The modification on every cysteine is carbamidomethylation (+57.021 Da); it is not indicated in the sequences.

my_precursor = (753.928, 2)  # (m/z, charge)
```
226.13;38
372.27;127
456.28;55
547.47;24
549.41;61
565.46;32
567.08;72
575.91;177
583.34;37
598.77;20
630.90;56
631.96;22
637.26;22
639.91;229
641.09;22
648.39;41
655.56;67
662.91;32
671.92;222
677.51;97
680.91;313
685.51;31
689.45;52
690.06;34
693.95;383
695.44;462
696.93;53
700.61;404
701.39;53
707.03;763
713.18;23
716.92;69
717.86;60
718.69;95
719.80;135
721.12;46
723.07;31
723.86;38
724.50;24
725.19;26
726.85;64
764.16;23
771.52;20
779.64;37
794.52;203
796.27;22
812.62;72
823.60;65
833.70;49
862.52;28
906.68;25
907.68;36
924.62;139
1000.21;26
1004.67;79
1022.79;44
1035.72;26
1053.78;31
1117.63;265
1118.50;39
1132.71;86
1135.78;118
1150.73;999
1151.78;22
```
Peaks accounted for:
372.27  y_3
695.44  y_6
823.60  y_7
924.62  y_8
1053.78  y_9
1150.73  y_10
575.91  y_10²⁺
639.91  y_11²⁺
689.45  y_12²⁺
583.34  b_5
812.62  b_7
1135.78  b_10
680.91  b_12²⁺
677.51  y_6-H2O
906.68  y_8-H2O
907.68  y_8-NH3
1035.72  y_9-H2O
1132.71  y_10-H2O
565.46  b_5-H2O
794.52  b_7-H2O
1117.63  b_10-H2O
671.92  b_12-H2O²⁺
1118.50  b_10-H2O iso1
1151.78  y_10 iso1
Best match: EVKPETKPPEPKK
Confidence in the match: high
Mods: none; Molecular formula: C68H115N17O21; Intensity explained: 55%; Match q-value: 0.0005; Protein match: Gamma-aminobutyric acid receptor subunit alpha-1 (Gabra1, P62812); Position in protein: 398-410; Taxon: Mus musculus

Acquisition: The study covers Mus musculus and Rattus norvegicus. Recorded for this sample: material: brain membrane fraction; treatment: affinity purification with anti-GBRA1; method: Orbitrap Elite, CID top10. Digestion: trypsin. Fragment masses are of low resolution, good to about 0.5 m/z.